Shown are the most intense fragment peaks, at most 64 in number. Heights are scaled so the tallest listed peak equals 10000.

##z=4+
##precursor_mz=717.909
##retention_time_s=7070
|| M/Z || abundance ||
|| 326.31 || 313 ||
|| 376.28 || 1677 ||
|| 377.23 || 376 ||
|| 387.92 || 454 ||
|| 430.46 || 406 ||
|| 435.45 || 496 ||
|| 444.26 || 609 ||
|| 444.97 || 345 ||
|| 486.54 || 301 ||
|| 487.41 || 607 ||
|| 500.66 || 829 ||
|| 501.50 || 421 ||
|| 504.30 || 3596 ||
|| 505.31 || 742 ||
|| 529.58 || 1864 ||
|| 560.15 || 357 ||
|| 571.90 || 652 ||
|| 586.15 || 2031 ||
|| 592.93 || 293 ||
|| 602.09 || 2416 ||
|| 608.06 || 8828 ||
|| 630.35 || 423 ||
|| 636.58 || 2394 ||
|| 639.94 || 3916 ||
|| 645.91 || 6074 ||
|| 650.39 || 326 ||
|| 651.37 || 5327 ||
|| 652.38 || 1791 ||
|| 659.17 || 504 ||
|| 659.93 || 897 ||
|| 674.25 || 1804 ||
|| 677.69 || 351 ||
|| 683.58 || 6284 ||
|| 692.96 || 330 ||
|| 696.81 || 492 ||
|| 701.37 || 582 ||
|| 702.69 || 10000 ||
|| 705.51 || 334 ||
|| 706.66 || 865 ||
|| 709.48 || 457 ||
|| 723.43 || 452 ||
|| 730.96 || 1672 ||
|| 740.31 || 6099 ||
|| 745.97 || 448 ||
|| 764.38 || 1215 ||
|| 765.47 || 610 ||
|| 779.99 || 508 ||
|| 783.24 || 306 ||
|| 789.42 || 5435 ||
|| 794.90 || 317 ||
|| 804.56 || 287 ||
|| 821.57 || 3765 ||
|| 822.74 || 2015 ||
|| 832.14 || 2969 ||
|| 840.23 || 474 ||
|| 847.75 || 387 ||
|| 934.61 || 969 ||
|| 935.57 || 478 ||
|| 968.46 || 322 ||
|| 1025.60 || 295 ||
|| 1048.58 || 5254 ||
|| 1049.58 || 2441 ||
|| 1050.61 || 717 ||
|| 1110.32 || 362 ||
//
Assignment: [+229.1629]-YGAAEIVDPRPAAHGSLIGIFQK[+229.1629] (probable, 90%)
Elemental formula: C126[13C]8H212N32[15N]2O35
Intensity explained: 70%
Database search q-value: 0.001
Organism: Paratrimastix pyriformis
Precursor neutral mass: 2867.607 Da
Residues the ladder does not order: Y1-D8, P9-L17
Fragment ions: 376.28 y1, 377.23 y1 isotope, 504.30 y2, 505.31 y2 isotope, 608.06 b16 3+ or y15 3+, 645.91 b17 3+, 651.37 y3, 652.38 y3 isotope, 683.58 b18 3+, 702.69 b19 3+, 740.31 b20 3+, 764.38 y4, 765.47 y4 isotope, 789.42 b21 3+, 821.57 y5, 822.74 y5 isotope, 832.14 b22 3+, 934.61 y6, 935.57 y6 isotope, 1048.58 b8, 1049.58 b8 isotope

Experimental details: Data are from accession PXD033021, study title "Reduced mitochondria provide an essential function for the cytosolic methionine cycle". The specimen is from Paratrimastix pyriformis. The sample: material: cells; tmt channels: differential centrifugation subcellular fractions (LOPIT). The proteins had been digested by trypsin. Recorded with CID fragmentation (instrument: Orbitrap Fusion). The fragment scans are low resolution (about ±0.5 m/z).